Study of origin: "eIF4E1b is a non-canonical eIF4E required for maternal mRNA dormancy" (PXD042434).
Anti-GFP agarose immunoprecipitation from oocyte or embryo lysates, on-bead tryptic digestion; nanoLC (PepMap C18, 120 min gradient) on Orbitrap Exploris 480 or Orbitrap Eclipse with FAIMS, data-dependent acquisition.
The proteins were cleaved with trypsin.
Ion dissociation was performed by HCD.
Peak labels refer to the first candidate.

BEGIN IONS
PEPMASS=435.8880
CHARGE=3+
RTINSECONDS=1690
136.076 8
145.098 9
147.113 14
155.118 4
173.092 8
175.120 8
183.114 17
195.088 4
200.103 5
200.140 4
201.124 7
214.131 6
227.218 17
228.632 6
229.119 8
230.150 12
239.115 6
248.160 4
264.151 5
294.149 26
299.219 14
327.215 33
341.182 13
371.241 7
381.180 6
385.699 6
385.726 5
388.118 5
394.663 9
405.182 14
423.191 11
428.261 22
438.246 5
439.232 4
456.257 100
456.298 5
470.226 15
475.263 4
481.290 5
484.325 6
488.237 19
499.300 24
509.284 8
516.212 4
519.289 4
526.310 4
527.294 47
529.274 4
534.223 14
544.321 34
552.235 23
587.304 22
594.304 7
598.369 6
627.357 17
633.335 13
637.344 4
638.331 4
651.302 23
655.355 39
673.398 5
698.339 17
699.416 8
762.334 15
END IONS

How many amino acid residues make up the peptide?
11 residues.

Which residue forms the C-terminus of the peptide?
K, that is, lysine.

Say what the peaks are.
m/z 456.257: b4
m/z 527.294: b5
m/z 655.355: b6
m/z 327.215: b3
m/z 294.149: y2
m/z 499.300: a5
m/z 552.235: y4
m/z 651.302: y5
m/z 428.261: a4
m/z 587.304: y5-64
m/z 488.237: y4-64
m/z 627.357: a6
m/z 762.334: y6-17
m/z 147.113: y1
m/z 405.182: y3-18
m/z 299.219: a3
m/z 534.223: y4-18
m/z 230.150: y2-64
m/z 423.191: y3
m/z 229.119: internal VE
m/z 509.284: b5-18
m/z 201.124: internal VE-28
m/z 381.180: y6-18^2
m/z 214.131: b2
m/z 228.632: b4^2
m/z 438.246: b4-18
m/z 200.103: internal AQ
m/z 264.151: b5^2
m/z 439.232: b4-17
m/z 637.344: b6-18
m/z 638.331: b6-17

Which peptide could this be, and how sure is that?
RGLEAQVEEM[Oxidation]K - 0.99

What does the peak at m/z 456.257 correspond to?
mz=456.257; ion=b4; description=the first 4 residues (RGLE), charge 1+

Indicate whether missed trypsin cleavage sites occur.
The number of missed sites is 1: after R1.

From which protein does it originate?
Myosin-11a isoform X1 (myh11a, A0A8M9QFE6), residues 1542 to 1552.